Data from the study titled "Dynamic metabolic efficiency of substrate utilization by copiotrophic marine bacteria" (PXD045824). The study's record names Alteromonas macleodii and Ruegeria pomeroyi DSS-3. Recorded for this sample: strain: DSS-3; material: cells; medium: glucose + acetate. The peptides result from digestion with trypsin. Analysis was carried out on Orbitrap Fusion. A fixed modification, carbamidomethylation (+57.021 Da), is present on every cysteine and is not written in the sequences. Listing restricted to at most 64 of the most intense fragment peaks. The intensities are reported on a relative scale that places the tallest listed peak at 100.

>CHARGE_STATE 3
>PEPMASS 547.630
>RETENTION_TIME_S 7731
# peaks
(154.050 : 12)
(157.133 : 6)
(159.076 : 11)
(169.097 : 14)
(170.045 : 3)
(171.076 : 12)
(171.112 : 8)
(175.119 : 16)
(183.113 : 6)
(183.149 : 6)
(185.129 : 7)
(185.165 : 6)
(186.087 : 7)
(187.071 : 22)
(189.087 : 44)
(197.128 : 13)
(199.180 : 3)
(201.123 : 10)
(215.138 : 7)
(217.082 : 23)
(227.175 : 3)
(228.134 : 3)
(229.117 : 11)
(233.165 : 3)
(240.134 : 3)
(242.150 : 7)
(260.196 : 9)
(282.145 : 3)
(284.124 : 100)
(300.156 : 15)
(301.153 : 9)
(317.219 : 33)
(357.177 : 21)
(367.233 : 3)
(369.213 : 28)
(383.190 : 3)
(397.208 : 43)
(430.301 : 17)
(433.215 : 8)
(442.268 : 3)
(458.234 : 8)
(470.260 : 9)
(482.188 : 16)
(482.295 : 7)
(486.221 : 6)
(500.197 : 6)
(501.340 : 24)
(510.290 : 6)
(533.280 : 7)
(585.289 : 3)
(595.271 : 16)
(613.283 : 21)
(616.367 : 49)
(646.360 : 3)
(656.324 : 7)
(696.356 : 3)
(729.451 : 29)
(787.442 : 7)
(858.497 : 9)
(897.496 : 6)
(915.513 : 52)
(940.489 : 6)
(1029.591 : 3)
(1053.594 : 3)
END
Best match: SEPADLIGEIDALGIK, 0.50; SEPADLLGEIDALGIK, 0.50
The sequence fits with Ile and with Leu.
Explained peaks under the best match: internal-AL-CO at 157.133 | internal-AD-CO at 159.076 | internal-PA at 169.097 | internal-IG at 171.112 | internal-AL at 185.129 | internal-AD at 187.071 | a2 at 189.087 | internal-LI-CO at 199.180 | internal-DL-CO at 201.123 | b2 at 217.082 | internal-LI at 227.175 | internal-DL at 229.117 | internal-ALG at 242.150 | y2 at 260.196 | internal-PAD at 284.124 | internal-ADL at 300.156 | y3 at 317.219 | internal-DALG at 357.177 | internal-PADL at 397.208 | y4 at 430.301 | b5-H2O at 482.188 | b5 at 500.197 | y5 at 501.340 | internal-PADLI at 510.290 | a6 at 585.289 | b6-H2O at 595.271 | b6 at 613.283 | y6 at 616.367 | y7 at 729.451 | y8 at 858.497 | y9-H2O at 897.496 | y9 at 915.513